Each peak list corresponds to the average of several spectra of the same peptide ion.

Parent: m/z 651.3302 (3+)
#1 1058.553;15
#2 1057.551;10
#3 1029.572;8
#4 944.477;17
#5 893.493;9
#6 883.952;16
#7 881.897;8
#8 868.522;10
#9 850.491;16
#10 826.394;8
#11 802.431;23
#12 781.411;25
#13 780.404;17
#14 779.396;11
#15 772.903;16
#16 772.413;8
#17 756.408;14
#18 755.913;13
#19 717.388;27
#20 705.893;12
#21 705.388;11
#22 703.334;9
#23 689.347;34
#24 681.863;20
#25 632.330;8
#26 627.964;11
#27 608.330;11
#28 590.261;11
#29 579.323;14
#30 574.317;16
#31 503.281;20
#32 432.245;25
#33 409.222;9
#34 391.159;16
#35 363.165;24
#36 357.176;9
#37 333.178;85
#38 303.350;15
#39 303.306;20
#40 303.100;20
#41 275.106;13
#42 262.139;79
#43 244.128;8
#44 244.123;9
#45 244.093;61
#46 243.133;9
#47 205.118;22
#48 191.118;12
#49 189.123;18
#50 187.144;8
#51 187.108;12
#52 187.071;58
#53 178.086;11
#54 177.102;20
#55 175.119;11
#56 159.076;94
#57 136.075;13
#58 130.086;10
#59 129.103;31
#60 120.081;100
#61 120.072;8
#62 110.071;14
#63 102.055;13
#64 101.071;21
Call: DAGFQAFADKVLDAAVAGK[+58.0055]
P(correct): 0.99
Formula: C87H134N22O29 | Calculated monoisotopic mass: 1950.9687 Da | Bond coverage: 15 of 18 | Source protein: Elongation factor Ts (tsf, P0A6P1) | Position in protein: 86-104 | Organism: Escherichia coli | Order not fixed by the main ion series: D1-A2, A8-D9, K10-V11
Peak annotations:
m/z 101.071: immonium Q
m/z 120.081: immonium F
m/z 159.076: a2
m/z 187.071: b2
m/z 187.108: y1-18
m/z 205.118: y1
m/z 244.093: b3
m/z 244.128: y2-18
m/z 262.139: y2
m/z 333.178: y3
m/z 357.176: DAAV internal
m/z 363.165: a4
m/z 391.159: b4
m/z 432.245: y4
m/z 503.281: y5
m/z 574.317: y6
m/z 590.261: b6
m/z 608.330: y12(2+)
m/z 632.330: b12(2+)
m/z 681.863: y13(2+)
m/z 689.347: y7
m/z 717.388: y14(2+)
m/z 772.413: y15-18(2+)
m/z 772.903: y15-17(2+)
m/z 781.411: y15(2+)
m/z 802.431: y8
m/z 1029.572: y10

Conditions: The sample material stems from Escherichia coli. Fragmentation technique: HCD.